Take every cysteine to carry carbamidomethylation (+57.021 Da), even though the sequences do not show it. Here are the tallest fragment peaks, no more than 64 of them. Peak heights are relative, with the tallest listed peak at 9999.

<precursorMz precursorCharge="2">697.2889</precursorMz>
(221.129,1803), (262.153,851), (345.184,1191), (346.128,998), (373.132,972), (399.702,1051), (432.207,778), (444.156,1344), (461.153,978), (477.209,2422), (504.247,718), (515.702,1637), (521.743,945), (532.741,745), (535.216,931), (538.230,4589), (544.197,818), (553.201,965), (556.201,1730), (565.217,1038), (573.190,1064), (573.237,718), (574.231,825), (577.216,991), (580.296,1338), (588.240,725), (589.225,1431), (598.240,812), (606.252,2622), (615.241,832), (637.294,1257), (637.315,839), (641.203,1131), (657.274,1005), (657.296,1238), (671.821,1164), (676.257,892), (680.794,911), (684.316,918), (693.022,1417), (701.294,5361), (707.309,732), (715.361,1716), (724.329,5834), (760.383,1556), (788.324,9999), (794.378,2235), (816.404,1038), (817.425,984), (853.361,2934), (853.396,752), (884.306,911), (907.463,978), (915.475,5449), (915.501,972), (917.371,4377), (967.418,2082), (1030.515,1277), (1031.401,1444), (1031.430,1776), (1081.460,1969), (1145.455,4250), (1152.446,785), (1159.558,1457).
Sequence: TFNNESYEM(+15.99)SR (prob. 99%)
Modifications: oxidation on M9
Calculated mass: 1392.5616 Da
Precursor mass error: +1.2 ppm
Backbone bonds with an ion: 7 of 10
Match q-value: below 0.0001
Protein: Iron-sulfur clusters transporter atm1, mitochondrial (atm1, O14286)
Position in protein: 318-328
Order not shown by the fragments: T1-F2, E8-M9, S10-R11
Ions assigned: 788.324 = y_6, 724.329 = y_6-CH4SO, 701.294 = y_5, 538.230 = y_4, 917.371 = y_7, 1145.455 = y_9, 606.252 = b_5, 477.209 = b_4, 967.418 = y_8-CH4SO, 1081.460 = y_9-CH4SO, 221.129 = a_2, 1031.401 = y_8, 589.225 = b_5-NH3, 637.294 = y_5-CH4SO, 676.257 = b_6-NH3, 262.153 = y_2, 588.240 = b_5-H2O, 573.237 = y_9++

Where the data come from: Taxonomy: Schizosaccharomyces pombe 927. Conditions of this sample: material: mitochondria; extract: anti-cMyc immunoprecipitate. Digest: trypsin. Data acquired on timsTOF Pro.